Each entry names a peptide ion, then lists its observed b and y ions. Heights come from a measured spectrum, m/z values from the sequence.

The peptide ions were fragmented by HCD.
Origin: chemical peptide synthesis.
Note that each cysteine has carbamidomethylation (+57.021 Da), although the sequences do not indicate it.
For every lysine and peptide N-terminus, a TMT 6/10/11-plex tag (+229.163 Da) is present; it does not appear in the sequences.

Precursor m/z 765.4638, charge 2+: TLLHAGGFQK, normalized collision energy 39
(331.218 100) "b1"
(444.302 97) "b2"
(557.386 89) "b3"
(836.483 72) "y6"
(973.542 53) "y7"
(694.445 45) "b4"
(376.276 44) "y1"
(504.334 20) "y2"
(708.424 18) "y4"
(651.403 16) "y3"
(1086.626 15) "y8"
(487.274 10) "y7++"
(1199.710 8) "y9"
(822.503 7) "b6"
(1154.652 7) "b9"
(879.525 5) "b7"
(440.266 4) "b7++"
(1026.593 4) "b8"

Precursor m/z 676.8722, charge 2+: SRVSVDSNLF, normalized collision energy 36
(537.791 100) "b8++"
(437.253 86) "b6++"
(1074.574 52) "b8"
(873.499 26) "b6"
(480.769 20) "b7++"
(594.333 17) "b9++"
(166.086 10) "y1"
(960.531 10) "b7"
(279.170 6) "y2"
(473.303 3) "b2"
(758.472 3) "b5"
(379.740 2) "b5++"
(659.404 2) "b4"
(1187.658 2) "b9"

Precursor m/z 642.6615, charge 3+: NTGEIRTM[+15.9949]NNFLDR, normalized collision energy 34
(175.119 100) "y1"
(631.325 93) "b4"
(648.330 47) "y10++"
(876.433 20) "b13++"
(450.759 13) "b6++"
(502.282 13) "b3"
(688.843 13) "b10++"
(344.213 7) "b1"
(744.409 7) "b5"
(762.377 7) "b11++"
(778.384 7) "y6"